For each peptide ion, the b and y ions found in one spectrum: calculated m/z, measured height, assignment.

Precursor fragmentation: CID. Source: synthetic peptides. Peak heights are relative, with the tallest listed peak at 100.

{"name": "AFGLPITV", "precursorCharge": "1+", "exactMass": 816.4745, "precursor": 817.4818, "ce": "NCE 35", "msms": [[276.134, 2, "b3"], [389.218, 5, "b4"], [429.271, 100, "y4"], [486.271, 5, "b5"], [542.355, 3, "y5"], [599.376, 43, "y6"], [700.403, 37, "b7"]]}

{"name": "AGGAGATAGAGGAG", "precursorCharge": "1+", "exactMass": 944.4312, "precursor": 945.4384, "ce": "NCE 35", "msms": [[332.156, 2, "y5"], [486.231, 7, "b7"], [557.268, 5, "b8"], [561.263, 44, "y8"], [614.289, 49, "b9"], [632.300, 22, "y9"], [685.326, 56, "b10"], [689.321, 20, "y10"], [742.348, 32, "b11"], [760.358, 7, "y11"], [799.369, 100, "b12"], [817.380, 44, "y12"], [870.406, 15, "b13"], [874.401, 15, "y13"]]}

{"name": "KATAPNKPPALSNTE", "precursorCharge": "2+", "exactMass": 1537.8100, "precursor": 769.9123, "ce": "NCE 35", "msms": [[249.108, 3, "y2"], [301.187, 2, "b3"], [363.151, 2, "y3"], [372.224, 20, "b4"], [450.183, 4, "y4"], [469.277, 2, "b5"], [545.324, 12, "b11^2+"], [563.267, 6, "y5"], [583.320, 8, "b6"], [584.304, 10, "y11^2+"], [588.840, 8, "b12^2+"], [619.822, 3, "y12^2+"], [634.304, 1, "y6"], [645.862, 20, "b13^2+"], [670.346, 3, "y13^2+"], [696.386, 44, "b14^2+"], [705.865, 7, "y14^2+"], [711.415, 75, "b7"], [731.357, 8, "y7"], [808.468, 4, "b8"], [828.410, 100, "y8"], [905.520, 3, "b9"], [956.505, 7, "y9"], [976.557, 21, "b10"], [1070.548, 4, "y10"], [1089.641, 42, "b11"], [1167.600, 64, "y11"], [1176.674, 11, "b12"], [1238.638, 10, "y12"], [1290.716, 2, "b13"], [1339.685, 9, "y13"], [1410.722, 9, "y14"]]}

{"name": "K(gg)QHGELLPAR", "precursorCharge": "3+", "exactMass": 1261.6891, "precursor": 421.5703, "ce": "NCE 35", "msms": [[172.108, 9, "y3^2+"], [175.119, 4, "y1"], [228.650, 7, "y4^2+"], [246.156, 3, "y2"], [254.635, 1, "b3^2+"], [283.146, 2, "b4^2+"], [285.192, 2, "y5^2+"], [343.209, 100, "y3"], [347.667, 20, "b5^2+"], [349.713, 1, "y6^2+"], [371.204, 3, "b2"], [378.224, 8, "y7^2+"], [404.209, 33, "b6^2+"], [446.754, 26, "y8^2+"], [456.293, 18, "y4"], [460.751, 67, "b7^2+"], [508.263, 8, "b3"], [509.277, 2, "b8^2+"], [510.783, 2, "y9^2+"], [544.796, 1, "b9^2+"], [565.284, 2, "b4"], [569.377, 12, "y5"], [694.327, 3, "b5"], [698.420, 1, "y6"], [755.441, 1, "y7"], [807.411, 7, "b6"], [920.495, 3, "b7"]]}

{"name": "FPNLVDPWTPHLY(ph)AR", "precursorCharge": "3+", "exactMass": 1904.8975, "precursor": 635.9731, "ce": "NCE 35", "msms": [[245.128, 7, "b2"], [246.156, 2, "y2"], [359.171, 7, "b3"], [370.168, 10, "y5^2+"], [418.694, 21, "y6^2+"], [469.218, 6, "y7^2+"], [472.255, 13, "b4"], [489.186, 10, "y3"], [562.258, 12, "y8^2+"], [571.324, 14, "b5"], [602.270, 39, "y4"], [610.784, 100, "y9^2+"], [652.825, 4, "b11^2+"], [668.298, 28, "y10^2+"], [686.351, 42, "b6"], [709.367, 6, "b12^2+"], [717.832, 35, "y11^2+"], [739.329, 5, "y5"], [774.374, 15, "y12^2+"], [831.395, 18, "y13^2+"], [836.381, 14, "y6"], [866.400, 8, "b14^2+"], [879.922, 9, "y14^2+"], [937.429, 6, "y7"], [969.483, 6, "b8"], [1070.531, 5, "b9"], [1123.508, 4, "y8"], [1220.561, 4, "y9"]]}